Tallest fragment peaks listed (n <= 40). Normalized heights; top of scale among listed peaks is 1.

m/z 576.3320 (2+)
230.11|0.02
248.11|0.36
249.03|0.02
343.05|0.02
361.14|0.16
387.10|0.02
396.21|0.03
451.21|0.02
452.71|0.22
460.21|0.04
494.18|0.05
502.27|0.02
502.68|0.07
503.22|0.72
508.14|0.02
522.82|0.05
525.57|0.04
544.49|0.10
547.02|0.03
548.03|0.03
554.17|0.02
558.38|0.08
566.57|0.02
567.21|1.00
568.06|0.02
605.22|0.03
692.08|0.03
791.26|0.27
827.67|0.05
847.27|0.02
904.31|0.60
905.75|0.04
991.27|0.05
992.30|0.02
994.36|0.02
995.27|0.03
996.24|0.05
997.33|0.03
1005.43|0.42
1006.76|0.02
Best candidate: (tmtpro)-TAGASVLTQ
Confidence in the match: high, 99%
Modified residues: a TMTpro tag on the N-terminus
Chemical formula: C43[13C]7H87N11[15N]2O17
Matched intensity: 60%
Precursor neutral mass: 1150.649 Da
Order not fixed by the main ion series: T1-A4
Annotation: 248.11 -> y2, 361.14 -> y3, 460.21 -> y4, 547.02 -> y5, 567.21 -> prec-H2O^2+, 605.22 -> b4, 692.08 -> b5, 791.26 -> b6, 904.31 -> b7, 1005.43 -> b8

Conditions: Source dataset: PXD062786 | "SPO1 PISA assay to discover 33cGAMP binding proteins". The sample was obtained from Bacillus phage SPO1. The study asks which proteins in Bacillus phage SPO1-infected cell lysate bind the bacterial immune signal 3′3′-cGAMP, as part of discovering the anti-CBASS protein Acb4. Lysates were incubated with buffer, 3′3′-cGAMP or 3′3′-cGG, heated across a temperature gradient, and the soluble proteins were compared by TMT-multiplexed proteome integral solubility alteration (PISA) proteomics. Recorded for this sample: material: phage-infected cell lysate; extract: soluble protein after heat treatment (PISA); multiplexed conditions: buffer control, 3′3′-cGAMP 200 µM, 3′3′-cGG 200 µM; heat gradient 48–58 °C. Digestion of the proteins employed trypsin. Instrument: Orbitrap Eclipse; fragmentation: CID. Fragment tolerance: 0.5 m/z.